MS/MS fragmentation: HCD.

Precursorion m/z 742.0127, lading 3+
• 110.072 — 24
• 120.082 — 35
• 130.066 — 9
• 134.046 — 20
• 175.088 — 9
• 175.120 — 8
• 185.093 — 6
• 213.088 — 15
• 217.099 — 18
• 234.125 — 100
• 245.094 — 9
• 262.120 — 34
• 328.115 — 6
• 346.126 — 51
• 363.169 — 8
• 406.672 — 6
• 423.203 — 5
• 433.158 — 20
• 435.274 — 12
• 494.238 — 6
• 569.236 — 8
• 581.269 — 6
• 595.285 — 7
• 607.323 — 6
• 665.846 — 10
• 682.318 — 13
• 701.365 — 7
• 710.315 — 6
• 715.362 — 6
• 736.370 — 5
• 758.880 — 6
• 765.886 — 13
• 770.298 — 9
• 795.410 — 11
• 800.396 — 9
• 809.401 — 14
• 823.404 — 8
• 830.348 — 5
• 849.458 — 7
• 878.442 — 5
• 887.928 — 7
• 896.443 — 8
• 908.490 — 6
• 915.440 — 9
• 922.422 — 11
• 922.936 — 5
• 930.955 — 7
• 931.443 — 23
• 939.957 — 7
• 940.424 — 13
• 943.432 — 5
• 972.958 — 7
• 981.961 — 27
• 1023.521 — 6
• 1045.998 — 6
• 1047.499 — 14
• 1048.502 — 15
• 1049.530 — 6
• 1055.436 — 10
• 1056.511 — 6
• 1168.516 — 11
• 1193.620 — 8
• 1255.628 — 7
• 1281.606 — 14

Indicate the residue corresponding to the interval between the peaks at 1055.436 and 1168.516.
The difference is 113.080, which corresponds to leucine or isoleucine (L/I), residue mass 113.084.

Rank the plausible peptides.
NFTSAGDHIIIDGLHAESPDD
Match probability: 99%

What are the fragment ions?
134.046 [y1] | 346.126 [y3] | 433.158 [y4] | 770.298 [y7] | 1055.436 [y10] | 1168.516 [y11] | 1281.606 [y12] | 887.928 [y17++] | 931.443 [y18++] | 981.961 [y19++] | 262.120 [b2] | 363.169 [b3] | 830.348 [b8] | 943.432 [b9] | 1056.511 [b10] | 896.443 [b17++] | 939.957 [b18++] | 1045.998 [b20++] | 328.115 [y3-H2O] | 972.958 [y19-H2O++] | 245.094 [b2-NH3] | 406.672 [b8-H2O++] | 823.404 [b16-NH3++] | 930.955 [b18-H2O++] | 234.125 [a2] | 915.440 [a9] | 185.093 [int. SP] | 213.088 [int. PD] | 423.203 [int. GDHI] | 110.072 [H immonium] | 120.082 [F immonium]